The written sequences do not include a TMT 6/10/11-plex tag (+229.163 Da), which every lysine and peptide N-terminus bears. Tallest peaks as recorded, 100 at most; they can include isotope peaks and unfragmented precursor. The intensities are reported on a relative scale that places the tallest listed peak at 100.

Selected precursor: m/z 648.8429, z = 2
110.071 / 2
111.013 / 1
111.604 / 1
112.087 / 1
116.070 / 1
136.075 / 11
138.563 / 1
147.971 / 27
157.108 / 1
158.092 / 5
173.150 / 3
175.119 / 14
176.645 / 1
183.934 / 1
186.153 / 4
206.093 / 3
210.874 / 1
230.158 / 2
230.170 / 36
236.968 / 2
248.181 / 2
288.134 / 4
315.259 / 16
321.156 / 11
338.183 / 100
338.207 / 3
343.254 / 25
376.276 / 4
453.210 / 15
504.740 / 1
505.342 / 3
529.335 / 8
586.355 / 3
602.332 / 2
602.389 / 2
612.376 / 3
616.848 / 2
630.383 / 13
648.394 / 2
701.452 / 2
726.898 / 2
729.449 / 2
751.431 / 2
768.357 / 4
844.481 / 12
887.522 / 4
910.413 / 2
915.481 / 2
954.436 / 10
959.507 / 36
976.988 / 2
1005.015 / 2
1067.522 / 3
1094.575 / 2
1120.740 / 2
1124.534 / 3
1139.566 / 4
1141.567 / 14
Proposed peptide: IWTVDDYR
ID confidence: 0.99
Modified residues: only the fixed ones
Bond coverage: 7 of 7
Order not shown by the fragments: none
Annotation: y1+ = 175.119, y2+ = 338.183, y3+ = 453.210, y6+ = 768.357, y7+ = 954.436, b1+ = 343.254, b2+ = 529.335, b3+ = 630.383, b4+ = 729.449, b5+ = 844.481, b6+ = 959.507, y1-H2O+ = 157.108, y1-NH3+ = 158.092, y2-NH3+ = 321.156, b3-H2O+ = 612.376, a1+ = 315.259, a3+ = 602.389, a4+ = 701.452, WT internal = 288.134, immonium R-NH3 = 112.087, immonium Y = 136.075, whole tag = 230.170

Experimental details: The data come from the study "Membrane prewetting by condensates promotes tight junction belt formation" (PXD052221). Taxonomy: Canis lupus familiaris. Conditions of this sample: strain: MDCK-II. Proteins were cut into peptides with trypsin. Note that the instrument was Orbitrap Fusion Lumos.